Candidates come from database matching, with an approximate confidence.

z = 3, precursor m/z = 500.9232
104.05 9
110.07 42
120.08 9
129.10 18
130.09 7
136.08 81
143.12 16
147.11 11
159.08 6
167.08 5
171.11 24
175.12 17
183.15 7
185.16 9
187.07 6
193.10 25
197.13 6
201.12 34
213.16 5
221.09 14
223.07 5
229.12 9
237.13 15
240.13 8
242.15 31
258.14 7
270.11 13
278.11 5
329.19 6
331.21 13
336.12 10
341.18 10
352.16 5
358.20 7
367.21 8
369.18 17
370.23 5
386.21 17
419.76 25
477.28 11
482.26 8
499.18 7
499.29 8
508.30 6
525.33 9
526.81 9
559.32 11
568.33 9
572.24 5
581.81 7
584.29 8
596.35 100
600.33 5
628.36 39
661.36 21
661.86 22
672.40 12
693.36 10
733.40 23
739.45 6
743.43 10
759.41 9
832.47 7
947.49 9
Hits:
* IGYGYDVHPLGPGR: secure, 99%
Calculated mass: 1499.7521 Da
Share of listed intensity explained: 42%
Bond coverage: 10 of 13
From protein: 2-C-methyl-D-erythritol 2,4-cyclodiphosphate synthase (ispF, A0A0K2GFY9)
Peak assignments: 175.12 y1 | 329.19 y3 | 386.21 y4 | 499.29 y5 | 596.35 y6 | 733.40 y7 | 367.21 y7++ | 832.47 y8 | 947.49 y9 | 584.29 y11++ | 171.11 b2 | 143.12 a2 | 278.11 GYG internal | 336.12 GYD internal | 352.16 DVH internal | 499.18 YGYD internal | 110.07 imm. H | 136.08 imm. Y

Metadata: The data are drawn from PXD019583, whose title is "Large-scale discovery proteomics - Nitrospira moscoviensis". In terms of species, the sample is from Nitrospira moscoviensis. Experimental condition: run type: fraction series; strain: M-1; genome: NZ_CP011801.1; material: cells; medium: NOB mineral salts medium with nitrite; setting: membrane bioreactor, steady state; extract: soluble protein fraction, high pH reversed-phase fractionated; fraction: high pH fraction 4. Enzymatic digestion was performed using trypsin. The mass spectrometer used for acquisition was Q Exactive.